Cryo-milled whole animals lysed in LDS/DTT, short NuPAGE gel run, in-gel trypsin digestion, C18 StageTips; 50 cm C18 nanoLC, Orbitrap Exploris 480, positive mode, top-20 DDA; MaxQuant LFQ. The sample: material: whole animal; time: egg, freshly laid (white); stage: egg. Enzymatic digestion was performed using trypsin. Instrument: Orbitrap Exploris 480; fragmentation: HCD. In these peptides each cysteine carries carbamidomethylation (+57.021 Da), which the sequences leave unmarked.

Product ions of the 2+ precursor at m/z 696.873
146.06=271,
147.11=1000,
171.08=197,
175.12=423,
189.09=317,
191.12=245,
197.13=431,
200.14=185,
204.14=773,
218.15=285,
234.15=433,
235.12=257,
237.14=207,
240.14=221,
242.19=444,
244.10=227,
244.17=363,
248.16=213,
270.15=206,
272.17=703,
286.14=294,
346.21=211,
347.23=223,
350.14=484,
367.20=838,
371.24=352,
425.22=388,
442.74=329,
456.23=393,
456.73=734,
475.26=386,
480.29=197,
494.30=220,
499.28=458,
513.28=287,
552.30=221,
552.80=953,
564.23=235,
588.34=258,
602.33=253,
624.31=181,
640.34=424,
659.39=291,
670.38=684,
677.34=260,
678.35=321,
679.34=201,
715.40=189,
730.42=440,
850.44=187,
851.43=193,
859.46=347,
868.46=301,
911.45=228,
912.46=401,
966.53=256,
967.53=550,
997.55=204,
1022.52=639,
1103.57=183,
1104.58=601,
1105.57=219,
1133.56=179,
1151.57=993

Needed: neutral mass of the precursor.
(m/z − 1.00728) × 2 = 1391.731 Da.

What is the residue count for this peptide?
Peptide length = 12 residues.

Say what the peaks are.
y1 (147.11), y2 (218.15), y3 (346.21), y4 (475.26), y5 (588.34), y6 (659.39), y7 (730.42), y8 (859.46), y9 (1022.52), y10 (1151.57), y11²⁺ (640.34), b2 (242.19), b3 (371.24), y2-H2O (200.14), y10-H2O (1133.56)

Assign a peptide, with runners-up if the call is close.
IKEYEAAIEQAK (99%)

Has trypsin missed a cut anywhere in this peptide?
1, C-terminal to K2.

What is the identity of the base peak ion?
That's y1 at m/z 147.11, in other words the last residue (K), charge 1+.

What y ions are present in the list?
y1, y2, y3, y4, y5, y6, y7, y8, y9, y10 and y11.

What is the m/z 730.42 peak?
The ion y7 gives the peak at m/z 730.42; it corresponds to the last 7 residues (AAIEQAK), charge 1+.